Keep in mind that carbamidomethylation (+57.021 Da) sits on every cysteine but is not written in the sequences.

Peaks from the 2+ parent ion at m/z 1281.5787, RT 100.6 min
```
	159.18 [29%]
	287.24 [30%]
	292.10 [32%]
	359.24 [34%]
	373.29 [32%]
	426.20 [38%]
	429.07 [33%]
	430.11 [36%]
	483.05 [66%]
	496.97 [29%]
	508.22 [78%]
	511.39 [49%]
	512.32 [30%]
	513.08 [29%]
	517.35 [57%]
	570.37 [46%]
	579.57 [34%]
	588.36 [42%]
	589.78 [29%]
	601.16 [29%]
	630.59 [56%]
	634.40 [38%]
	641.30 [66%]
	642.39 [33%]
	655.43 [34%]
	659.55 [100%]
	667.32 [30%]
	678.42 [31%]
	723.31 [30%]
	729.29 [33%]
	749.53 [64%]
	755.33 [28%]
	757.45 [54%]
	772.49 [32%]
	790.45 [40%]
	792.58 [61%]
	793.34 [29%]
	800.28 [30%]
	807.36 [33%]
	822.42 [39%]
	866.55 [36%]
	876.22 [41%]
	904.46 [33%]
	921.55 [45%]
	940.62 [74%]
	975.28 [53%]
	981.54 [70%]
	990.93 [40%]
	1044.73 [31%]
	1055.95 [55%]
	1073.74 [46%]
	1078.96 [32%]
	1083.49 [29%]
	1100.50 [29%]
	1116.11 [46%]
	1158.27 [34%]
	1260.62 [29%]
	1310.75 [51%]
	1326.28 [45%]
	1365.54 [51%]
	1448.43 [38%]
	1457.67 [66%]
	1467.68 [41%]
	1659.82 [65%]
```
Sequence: SAQETAAMLTTFN[Deamidated]DVDMGAVMAMR
How sure: 80%
Alternatives: SAQETAAMLTTFNDVDMGAVMAMR at M+1 [5%]; something else [15%]
Either deamidation, or the instrument picked a heavier isotope.
Ions assigned (top candidate):
b2: 159.18
b3: 287.24
y3-H2O: 359.24
y4: 508.22
b5: 517.35
b6-H2O: 570.37
b6: 588.36
b7-H2O: 641.30
b7-H2O iso1: 642.39
y6: 678.42
b8-H2O: 772.49
b8: 790.45
y8: 866.55
y9: 981.54
y12: 1310.75
y13: 1457.67
y15: 1659.82

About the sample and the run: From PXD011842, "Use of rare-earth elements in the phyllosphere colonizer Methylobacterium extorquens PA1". organism=Methylorubrum extorquens PA1. Experimental condition: strain: PA1; material: bacterial cells. Proteins were cut into peptides with trypsin. Fragment spectra were generated by HCD and measured on Orbitrap Fusion. Fragments were measured at unit resolution, so match them within 0.5 m/z.